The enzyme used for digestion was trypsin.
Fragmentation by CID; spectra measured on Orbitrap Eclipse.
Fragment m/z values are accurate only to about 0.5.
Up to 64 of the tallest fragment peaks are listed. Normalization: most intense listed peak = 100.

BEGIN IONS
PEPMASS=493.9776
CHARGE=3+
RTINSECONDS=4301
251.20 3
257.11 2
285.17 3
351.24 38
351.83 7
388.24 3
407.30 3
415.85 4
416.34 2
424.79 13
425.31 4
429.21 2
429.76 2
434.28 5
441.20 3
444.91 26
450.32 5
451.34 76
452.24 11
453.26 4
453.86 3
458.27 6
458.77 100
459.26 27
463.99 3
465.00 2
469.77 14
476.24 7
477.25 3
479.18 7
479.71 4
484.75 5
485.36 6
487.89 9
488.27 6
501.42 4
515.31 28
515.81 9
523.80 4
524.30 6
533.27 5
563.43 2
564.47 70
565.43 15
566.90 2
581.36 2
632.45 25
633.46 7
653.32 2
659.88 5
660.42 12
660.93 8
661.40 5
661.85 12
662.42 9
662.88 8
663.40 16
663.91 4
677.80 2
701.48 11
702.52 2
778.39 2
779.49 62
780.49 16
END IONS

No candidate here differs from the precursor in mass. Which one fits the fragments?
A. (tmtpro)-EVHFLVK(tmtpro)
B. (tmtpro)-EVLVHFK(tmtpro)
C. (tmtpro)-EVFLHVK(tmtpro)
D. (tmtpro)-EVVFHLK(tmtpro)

D: (tmtpro)-EVVFHLK(tmtpro).

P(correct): 99%
Ion assignments: {"451.34": "y1 +K(tmtpro)", "564.47": "y2 +L", "701.48": "y3 +H", "351.24": "y3++", "424.79": "y4++ +F", "533.27": "b2 +(tmtpro)-EV", "632.45": "b3 +V", "779.49": "b4 +F", "458.77": "b5++ +H", "515.31": "b6++ or b2-H2O", "452.24": "y1 iso1", "565.43": "y2 iso1", "633.46": "b3 iso1", "702.52": "y3 iso1", "780.49": "b4 iso1"}